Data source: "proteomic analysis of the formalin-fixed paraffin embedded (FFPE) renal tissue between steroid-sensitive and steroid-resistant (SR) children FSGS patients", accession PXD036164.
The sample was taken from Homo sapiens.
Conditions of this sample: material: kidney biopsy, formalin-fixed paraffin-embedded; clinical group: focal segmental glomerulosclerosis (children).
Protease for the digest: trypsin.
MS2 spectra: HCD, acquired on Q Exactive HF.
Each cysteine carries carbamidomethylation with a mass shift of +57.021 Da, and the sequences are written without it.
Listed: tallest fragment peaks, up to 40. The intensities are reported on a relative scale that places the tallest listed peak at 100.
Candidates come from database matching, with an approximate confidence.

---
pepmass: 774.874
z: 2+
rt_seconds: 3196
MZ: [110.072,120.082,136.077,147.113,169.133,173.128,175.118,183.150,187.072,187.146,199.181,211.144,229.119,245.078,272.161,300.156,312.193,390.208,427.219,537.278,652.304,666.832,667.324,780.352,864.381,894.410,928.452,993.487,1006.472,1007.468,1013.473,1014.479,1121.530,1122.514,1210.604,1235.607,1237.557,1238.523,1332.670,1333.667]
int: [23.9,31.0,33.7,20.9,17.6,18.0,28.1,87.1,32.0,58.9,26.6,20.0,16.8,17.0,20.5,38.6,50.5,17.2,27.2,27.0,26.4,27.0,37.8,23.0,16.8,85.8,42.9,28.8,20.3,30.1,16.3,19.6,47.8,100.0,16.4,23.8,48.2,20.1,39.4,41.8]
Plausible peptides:
1. (fo)-GLIDEVNQDFTNR 0.85
Modified residues: formylation on the N-terminus | Formula: C65H101N19O25 | Source protein: Fibrinogen alpha chain (FGA, P02671) | Protein positions: 72-84 | Protein's organism: Homo sapiens | Measured neutral mass: 1547.733 Da | Residues the ladder does not order: G1-I3, T11-N12
Assignments:
ion	m/z
y1	175.118
y3	390.208
y4	537.278
y5	652.304
y6	780.352
y7	894.410
y8	993.487
y9	1122.514
y10	1237.557
b3	312.193
b4	427.219
imm F	120.082